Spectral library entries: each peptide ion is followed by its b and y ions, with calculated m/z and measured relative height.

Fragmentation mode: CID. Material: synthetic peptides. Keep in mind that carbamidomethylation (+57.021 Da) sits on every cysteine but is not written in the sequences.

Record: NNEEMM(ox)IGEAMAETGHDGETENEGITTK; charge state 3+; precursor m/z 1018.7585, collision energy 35
BEGIN PEAKS
349.208=20 y_3;
358.136=30 b_3;
487.178=40 b_4;
519.314=30 y_5;
618.219=40 b_5;
715.823=30 y_13 2+;
744.334=60 y_14 2+;
762.399=70 y_7;
765.254=50 b_6;
794.858=80 y_15 2+;
859.379=40 y_16 2+;
878.338=90 b_7;
891.442=60 y_8;
894.898=210 y_17 2+;
935.360=20 b_8;
938.861=70 b_17 2+;
960.418=150 y_18 2+;
967.372=10 b_18 2+;
992.490=120 y_9;
995.937=160 y_19 2+;
1031.893=20 b_19 2+;
1060.458=100 y_20 2+;
1064.402=30 b_9;
1088.969=1000 y_21 2+;
1121.532=20 y_10;
1135.439=10 b_10;
1145.511=360 y_22 2+;
1146.938=180 b_21 2+;
1178.554=60 y_11;
1219.028=440 y_23 2+;
1268.481=20 b_23 2+;
1284.549=480 y_24 2+;
1293.580=20 y_12;
1337.517=10 b_12;
1349.070=560 y_25 2+;
1353.534=40 b_25 2+;
1413.591=280 y_26 2+;
1487.661=20 y_14
END PEAKS

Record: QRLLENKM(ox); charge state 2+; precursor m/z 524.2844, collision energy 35
BEGIN PEAKS
166.053=500 y_1;
285.167=143 b_2;
294.148=143 y_2;
398.251=71 b_3;
408.191=500 y_3;
441.761=643 b_7 2+;
460.255=500 y_7 2+;
511.335=286 b_4;
640.378=714 b_5;
754.421=428 b_6;
763.402=71 y_6;
882.516=1000 b_7
END PEAKS

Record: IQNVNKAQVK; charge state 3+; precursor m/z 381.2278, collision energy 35
BEGIN PEAKS
147.113=20 y_1;
242.150=170 b_2;
246.181=20 y_2;
287.190=20 y_5 2+;
344.211=50 y_6 2+;
356.193=40 b_3;
374.240=10 y_3;
393.745=50 y_7 2+;
445.277=80 y_4;
448.751=10 b_8 2+;
450.767=920 y_8 2+;
455.261=20 b_4;
498.285=30 b_9 2+;
514.796=1000 y_9 2+;
573.372=20 y_5;
687.415=30 y_6
END PEAKS

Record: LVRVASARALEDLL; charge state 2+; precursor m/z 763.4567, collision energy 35
BEGIN PEAKS
369.261=40 b_3;
427.272=40 b_8 2+;
462.791=10 b_9 2+;
519.333=30 b_10 2+;
539.366=20 b_5;
583.854=160 b_11 2+;
626.398=20 b_6;
641.367=1000 b_12 2+;
657.380=40 y_12 2+;
673.377=20 y_6;
697.436=80 b_7;
706.915=300 y_13 2+;
829.478=20 y_7;
853.537=20 b_8;
900.515=20 y_8;
987.547=20 y_9;
1058.584=50 y_10;
1157.652=60 y_11
END PEAKS

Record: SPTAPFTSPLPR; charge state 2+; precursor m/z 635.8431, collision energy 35
BEGIN PEAKS
272.172=20 y_2;
286.140=20 b_3;
357.177=140 b_4;
454.230=90 b_5;
457.758=200 y_8 2+;
482.309=70 y_4;
493.277=50 y_9 2+;
543.801=20 y_10 2+;
569.341=70 y_5;
592.327=50 y_11 2+;
601.298=20 b_6;
670.388=60 y_6;
702.346=20 b_7;
789.378=20 b_8;
817.457=70 y_7;
914.509=1000 y_8;
985.547=70 y_9;
999.515=20 b_10;
1086.594=40 y_10
END PEAKS

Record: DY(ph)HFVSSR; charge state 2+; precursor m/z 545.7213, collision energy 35
BEGIN PEAKS
175.119=130 y_1;
224.629=10 y_4 2+;
262.151=120 y_2;
322.099=30 b_4 2+;
349.183=670 y_3;
359.064=120 b_2;
366.693=670 y_6 2+;
371.633=20 b_5 2+;
415.149=40 b_6 2+;
448.251=670 y_4;
458.665=40 b_7 2+;
488.208=1000 y_7 2+;
496.123=640 b_3;
595.320=770 y_5;
643.191=340 b_4;
732.379=270 y_6;
742.260=570 b_5;
829.292=60 b_6;
916.324=70 b_7
END PEAKS

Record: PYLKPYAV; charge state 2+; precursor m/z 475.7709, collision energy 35
BEGIN PEAKS
189.123=50 y_2;
261.123=440 b_2;
374.207=180 b_3;
381.713=60 b_6 2+;
417.231=610 b_7 2+;
427.245=30 y_7 2+;
449.239=220 y_4;
502.302=60 b_4;
577.334=220 y_5;
690.419=1000 y_6;
762.419=110 b_6;
833.456=270 b_7;
853.482=240 y_7
END PEAKS

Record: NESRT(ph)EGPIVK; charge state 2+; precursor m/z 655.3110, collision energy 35
BEGIN PEAKS
244.093=90 b_2;
246.181=260 y_2;
257.173=30 y_5 2+;
331.125=20 b_3;
334.624=10 b_5 2+;
359.265=50 y_3;
399.145=10 b_6 2+;
412.202=30 y_7 2+;
427.656=120 b_7 2+;
456.318=230 y_4;
476.182=30 b_8 2+;
487.226=130 b_4;
490.252=80 y_8 2+;
513.340=620 y_5;
532.724=130 b_9 2+;
533.768=870 y_9 2+;
582.258=190 b_10 2+;
598.290=1000 y_10 2+;
642.382=320 y_6;
668.240=80 b_5;
797.283=220 b_6;
823.396=20 y_7;
854.304=210 b_7;
951.357=40 b_8;
979.497=40 y_8;
1064.441=320 b_9;
1066.529=170 y_9;
1163.509=390 b_10
END PEAKS

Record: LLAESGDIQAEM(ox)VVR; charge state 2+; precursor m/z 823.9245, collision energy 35
BEGIN PEAKS
274.187=70 y_2;
298.213=50 b_3;
373.256=90 y_3;
424.718=10 y_7 2+;
427.255=90 b_4;
514.287=80 b_5;
520.291=240 y_4;
571.309=70 b_6;
610.801=60 y_11 2+;
649.334=330 y_5;
675.322=140 y_12 2+;
686.336=220 b_7;
710.840=450 y_13 2+;
720.371=660 y_6;
767.383=70 y_14 2+;
799.420=450 b_8;
848.429=1000 y_7;
927.478=280 b_9;
961.514=320 y_8;
998.515=180 b_10;
1076.541=200 y_9;
1127.558=180 b_11;
1133.562=480 y_10;
1220.594=570 y_11;
1274.593=70 b_12;
1349.637=110 y_12;
1373.662=120 b_13;
1420.674=130 y_13;
1472.730=330 b_14
END PEAKS

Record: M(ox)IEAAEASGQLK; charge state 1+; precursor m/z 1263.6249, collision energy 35
BEGIN PEAKS
390.169=30 b_3;
445.277=180 y_4;
461.206=40 b_4;
532.309=460 y_5;
603.346=890 y_6;
661.286=210 b_6;
732.389=640 y_7;
803.426=210 y_8;
819.355=190 b_8;
874.463=790 y_9;
876.377=130 b_9;
1003.505=330 y_10;
1004.435=510 b_10;
1116.589=80 y_11;
1117.519=1000 b_11
END PEAKS

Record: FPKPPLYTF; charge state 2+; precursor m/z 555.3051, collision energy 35
BEGIN PEAKS
166.086=110 y_1;
235.642=20 b_4 2+;
245.128=70 b_2;
267.134=310 y_2;
284.168=20 b_5 2+;
340.710=20 b_6 2+;
373.223=90 b_3;
422.242=90 b_7 2+;
430.197=60 y_3;
433.245=50 y_7 2+;
470.276=40 b_4;
472.766=1000 b_8 2+;
481.771=420 y_8 2+;
543.281=60 y_4;
640.334=20 y_5;
680.413=170 b_6;
737.387=150 y_6;
843.476=480 b_7;
865.482=120 y_7;
944.524=260 b_8;
962.535=50 y_8
END PEAKS